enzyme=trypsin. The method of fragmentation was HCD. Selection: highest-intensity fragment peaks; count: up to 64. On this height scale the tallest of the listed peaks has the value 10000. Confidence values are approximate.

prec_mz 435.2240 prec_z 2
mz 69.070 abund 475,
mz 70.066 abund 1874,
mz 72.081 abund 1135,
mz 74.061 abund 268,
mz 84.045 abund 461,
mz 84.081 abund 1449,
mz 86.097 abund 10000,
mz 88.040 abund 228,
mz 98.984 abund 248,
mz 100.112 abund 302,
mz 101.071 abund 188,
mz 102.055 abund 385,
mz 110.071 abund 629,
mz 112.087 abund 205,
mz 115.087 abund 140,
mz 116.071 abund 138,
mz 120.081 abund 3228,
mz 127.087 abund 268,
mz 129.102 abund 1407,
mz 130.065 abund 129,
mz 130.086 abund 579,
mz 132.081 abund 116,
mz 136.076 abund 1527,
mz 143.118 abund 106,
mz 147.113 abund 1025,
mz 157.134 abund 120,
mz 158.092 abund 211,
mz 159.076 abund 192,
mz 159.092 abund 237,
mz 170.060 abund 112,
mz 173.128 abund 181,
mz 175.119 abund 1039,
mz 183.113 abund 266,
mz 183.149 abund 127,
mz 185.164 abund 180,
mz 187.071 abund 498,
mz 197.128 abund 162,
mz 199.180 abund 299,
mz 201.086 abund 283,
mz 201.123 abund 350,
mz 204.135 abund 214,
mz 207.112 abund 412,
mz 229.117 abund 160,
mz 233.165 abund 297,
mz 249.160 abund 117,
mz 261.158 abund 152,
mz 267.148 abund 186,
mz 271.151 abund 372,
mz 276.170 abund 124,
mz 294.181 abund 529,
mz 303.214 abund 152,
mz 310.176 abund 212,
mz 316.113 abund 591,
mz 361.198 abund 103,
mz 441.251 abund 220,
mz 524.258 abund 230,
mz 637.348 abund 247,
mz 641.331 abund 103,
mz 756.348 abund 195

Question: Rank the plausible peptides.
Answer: IDAEFFK
Certainty: 95%

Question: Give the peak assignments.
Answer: Imm-E-H2O at 84.045; Imm-K-NH3 at 84.081; Imm-L/I at 86.097; Imm-D at 88.040; Imm-E at 102.055; Imm-F at 120.081; y1-H2O at 129.102; y1-NH3 at 130.086; y1 at 147.113; int(DA-CO) at 159.076; int(DA) at 187.071; int(AE) at 201.086; a2 at 201.123; b2 at 229.117; y2-H2O at 276.170; y2 at 294.181; int(DAE) at 316.113; y3 at 441.251; y5 at 641.331; y6 at 756.348

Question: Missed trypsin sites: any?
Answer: None.

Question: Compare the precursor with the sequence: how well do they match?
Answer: The expected m/z is 435.2238, making the error +0.4 ppm.

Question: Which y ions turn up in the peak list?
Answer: y1, y2, y3, y5 and y6.